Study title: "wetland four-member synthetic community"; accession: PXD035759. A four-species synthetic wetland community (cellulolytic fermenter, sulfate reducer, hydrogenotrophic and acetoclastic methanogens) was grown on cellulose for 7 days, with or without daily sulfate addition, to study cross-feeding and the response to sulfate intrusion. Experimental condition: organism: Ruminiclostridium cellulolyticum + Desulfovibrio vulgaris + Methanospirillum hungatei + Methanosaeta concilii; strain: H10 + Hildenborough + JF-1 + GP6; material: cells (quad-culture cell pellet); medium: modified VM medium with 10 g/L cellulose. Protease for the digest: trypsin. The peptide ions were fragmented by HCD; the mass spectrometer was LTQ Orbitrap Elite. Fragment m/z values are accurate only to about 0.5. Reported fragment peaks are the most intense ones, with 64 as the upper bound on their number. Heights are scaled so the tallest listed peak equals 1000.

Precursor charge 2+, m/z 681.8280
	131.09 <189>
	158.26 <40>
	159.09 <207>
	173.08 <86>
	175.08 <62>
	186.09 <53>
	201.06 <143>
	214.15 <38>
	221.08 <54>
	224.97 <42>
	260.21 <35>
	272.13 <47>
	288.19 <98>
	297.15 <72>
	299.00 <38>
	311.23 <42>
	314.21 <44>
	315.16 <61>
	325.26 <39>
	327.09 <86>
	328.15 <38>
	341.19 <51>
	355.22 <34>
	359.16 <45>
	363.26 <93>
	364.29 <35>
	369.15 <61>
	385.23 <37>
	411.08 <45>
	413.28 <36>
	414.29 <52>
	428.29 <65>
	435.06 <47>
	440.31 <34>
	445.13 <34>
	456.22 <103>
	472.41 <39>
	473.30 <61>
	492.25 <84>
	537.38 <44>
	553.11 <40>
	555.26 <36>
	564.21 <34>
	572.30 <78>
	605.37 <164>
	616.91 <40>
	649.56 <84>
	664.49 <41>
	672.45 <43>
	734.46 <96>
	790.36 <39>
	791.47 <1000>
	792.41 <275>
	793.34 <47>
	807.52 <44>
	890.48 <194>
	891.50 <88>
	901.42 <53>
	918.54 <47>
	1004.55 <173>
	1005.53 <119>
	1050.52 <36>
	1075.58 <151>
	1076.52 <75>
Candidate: SAEANVGEIESTR, 0.99
Mods: none
Mass error: -0.6 ppm
Organism: Ruminiclostridium cellulolyticum
Peaks accounted for:
791.47 → y7+
792.41 → y7+ 13C
159.09 → b2+
890.48 → y8+
131.09 → a2+
1004.55 → y9+
605.37 → y5+
1075.58 → y10+
1005.53 → y9+ 13C
456.22 → b5-NH3+
288.19 → b3+
734.46 → y6+
363.26 → y3+
891.50 → y8+ 13C
492.25 → y4+
572.30 → b6+
1076.52 → y10+ 13C
175.08 → y1+
473.30 → b5+
341.19 → b4-H2O+
359.16 → b4+
555.26 → b6-NH3+
260.21 → a3+